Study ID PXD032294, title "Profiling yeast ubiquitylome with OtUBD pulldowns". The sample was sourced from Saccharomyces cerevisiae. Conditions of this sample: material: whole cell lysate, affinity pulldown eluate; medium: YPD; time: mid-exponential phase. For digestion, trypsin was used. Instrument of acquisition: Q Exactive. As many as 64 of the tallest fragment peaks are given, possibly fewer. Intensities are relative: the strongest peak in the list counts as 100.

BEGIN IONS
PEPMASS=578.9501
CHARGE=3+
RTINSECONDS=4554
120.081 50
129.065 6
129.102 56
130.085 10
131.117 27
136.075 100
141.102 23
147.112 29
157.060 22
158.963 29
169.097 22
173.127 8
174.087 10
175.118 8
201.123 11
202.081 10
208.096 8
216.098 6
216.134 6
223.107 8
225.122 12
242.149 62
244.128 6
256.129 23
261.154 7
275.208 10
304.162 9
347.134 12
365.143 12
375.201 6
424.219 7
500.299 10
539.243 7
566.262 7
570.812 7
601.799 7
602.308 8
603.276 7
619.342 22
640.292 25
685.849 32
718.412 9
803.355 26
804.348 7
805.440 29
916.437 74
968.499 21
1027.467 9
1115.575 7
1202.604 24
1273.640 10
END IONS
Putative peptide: NSYPASFYSVNTEKK [confident, 99%]
Calculated mass: 1733.8261 Da; Intensity explained: 57%; Bonds covered: 11 of 14; From protein: 26S proteasome regulatory subunit RPN3 (RPN3, P40016); Protein's organism: Saccharomyces cerevisiae; Precursor neutral mass: 1733.828 Da; Stretches of unproven order: N1-S2, N11-E13
Fragment annotation: 147.11 [y1 +K] | 275.21 [y2 +K] | 619.34 [y5 +NTE] | 718.41 [y6 +V] | 805.44 [y7 +S] | 968.50 [y8 +Y] | 1115.58 [y9 +F] | 1202.60 [y10 +S] | 601.80 [y10++] | 1273.64 [y11 +A] | 685.85 [y12++ +P] | 202.08 [b2 +NS] | 365.14 [b3 +Y] | 129.10 [y1-H2O] | 130.09 [y1-NH3] | 602.31 [y5-NH3] | 347.13 [b3-H2O] | 174.09 [a2] | 141.10 [int. PA-CO] | 169.10 [int. PA] | 216.10 [int. NT] | 256.13 [int. PAS] | 566.26 [int. PASFY] | 120.08 [immonium F] | 136.08 [immonium Y]
Likely also present: IQLYTDYNK (2+), giving 242.15 [b2] | 261.15 [y2] | 424.22 [y3] | 539.24 [y4] | 640.29 [y5] | 803.36 [y6] | 916.44 [y7]